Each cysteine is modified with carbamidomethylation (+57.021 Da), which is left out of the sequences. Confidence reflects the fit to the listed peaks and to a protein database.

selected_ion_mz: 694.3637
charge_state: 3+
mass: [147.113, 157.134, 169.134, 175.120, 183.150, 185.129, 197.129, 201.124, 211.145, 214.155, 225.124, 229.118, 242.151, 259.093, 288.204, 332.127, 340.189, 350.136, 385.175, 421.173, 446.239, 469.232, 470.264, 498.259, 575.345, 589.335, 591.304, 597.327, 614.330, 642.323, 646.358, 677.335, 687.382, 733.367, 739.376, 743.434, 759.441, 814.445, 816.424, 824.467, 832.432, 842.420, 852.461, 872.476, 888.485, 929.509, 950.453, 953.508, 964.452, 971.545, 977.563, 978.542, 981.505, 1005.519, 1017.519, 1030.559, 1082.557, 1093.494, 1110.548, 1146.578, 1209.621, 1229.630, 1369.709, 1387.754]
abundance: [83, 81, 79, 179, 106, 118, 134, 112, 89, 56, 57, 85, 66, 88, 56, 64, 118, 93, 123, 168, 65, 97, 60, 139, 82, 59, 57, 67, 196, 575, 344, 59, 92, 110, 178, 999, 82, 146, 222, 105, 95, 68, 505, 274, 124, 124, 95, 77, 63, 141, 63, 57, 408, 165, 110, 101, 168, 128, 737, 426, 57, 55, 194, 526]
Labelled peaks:
147.113 → y1 +K
575.345 → y5
743.434 → y7 +PA
872.476 → y8 +E
971.545 → y9 +V
1229.630 → y11 +EE
642.323 → b6
739.376 → b7 +P
852.461 → b8 +L
981.505 → b9 +E
1110.548 → b10 +E
1209.621 → b11 +V
614.330 → a6
824.467 → a8
953.508 → a9
1082.557 → a10
169.134 → VP-CO internal
183.150 → PL-CO internal
197.129 → VP internal
201.124 → EV-CO internal
211.145 → PL internal
229.118 → EV internal
259.093 → EE internal
340.189 → PLE internal
385.175 → EPAS internal
469.232 → PLEE internal
498.259 → PASEI internal
597.327 → PASEIV internal
Putative IDs: {"SDRPSVPLEEVEPASEIVK": "99%"}
Monoisotopic mass: 2080.0688 Da | Mass error: +0.2 ppm | Intensity explained: 56% | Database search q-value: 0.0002 | Order not shown by the fragments: S1-V6, P13-A14, S15-V18

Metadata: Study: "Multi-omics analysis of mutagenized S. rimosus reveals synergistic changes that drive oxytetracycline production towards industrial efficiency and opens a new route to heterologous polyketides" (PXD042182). The sample is from Streptomyces rimosus subsp. rimosus. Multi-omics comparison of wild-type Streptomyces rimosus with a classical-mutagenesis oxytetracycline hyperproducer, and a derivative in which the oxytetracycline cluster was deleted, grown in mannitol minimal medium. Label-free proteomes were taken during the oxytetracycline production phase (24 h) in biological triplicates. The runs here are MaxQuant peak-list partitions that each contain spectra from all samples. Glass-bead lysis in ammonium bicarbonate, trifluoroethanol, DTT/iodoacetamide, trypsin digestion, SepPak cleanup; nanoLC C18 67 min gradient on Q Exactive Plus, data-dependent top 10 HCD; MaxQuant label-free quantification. Sample details: material: cells. Cleaved with trypsin. Where isotope peaks gave a fragment's charge, it was converted to its singly charged m/z.